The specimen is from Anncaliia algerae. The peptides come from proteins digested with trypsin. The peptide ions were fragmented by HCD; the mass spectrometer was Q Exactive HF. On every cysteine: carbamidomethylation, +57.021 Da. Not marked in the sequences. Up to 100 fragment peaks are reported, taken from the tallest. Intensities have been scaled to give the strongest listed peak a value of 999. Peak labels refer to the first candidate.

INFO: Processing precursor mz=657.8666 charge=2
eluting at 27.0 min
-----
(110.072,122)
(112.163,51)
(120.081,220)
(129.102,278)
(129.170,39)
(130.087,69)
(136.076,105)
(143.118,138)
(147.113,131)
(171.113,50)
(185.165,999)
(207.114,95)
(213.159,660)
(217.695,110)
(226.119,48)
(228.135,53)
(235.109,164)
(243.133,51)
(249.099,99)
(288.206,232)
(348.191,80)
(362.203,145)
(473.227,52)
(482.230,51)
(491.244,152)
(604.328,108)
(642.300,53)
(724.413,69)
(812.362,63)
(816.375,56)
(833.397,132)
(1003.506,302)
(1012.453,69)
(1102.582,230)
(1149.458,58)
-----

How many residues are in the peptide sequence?
The peptide is 12 residues long.

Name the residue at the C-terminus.
Lysine, i.e. K.

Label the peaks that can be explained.
129.102: y1-H2O
130.087: y1-NH3
143.118: internal-GL-CO
147.113: y1
171.113: internal-GL
185.165: a2
213.159: b2
228.135: internal-LN
243.133: internal-LE
362.203: y3
491.244: y4
604.328: y5
816.375: y7-NH3
833.397: y7
1003.506: y9
1102.582: y10

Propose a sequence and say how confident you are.
VIVGLNDLETNK
Conf.: 99%
Runners-up: none in contention

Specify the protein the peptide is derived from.
MPN domain-containing protein (H312_00686, A0A059F3Z7), residues 235 to 246.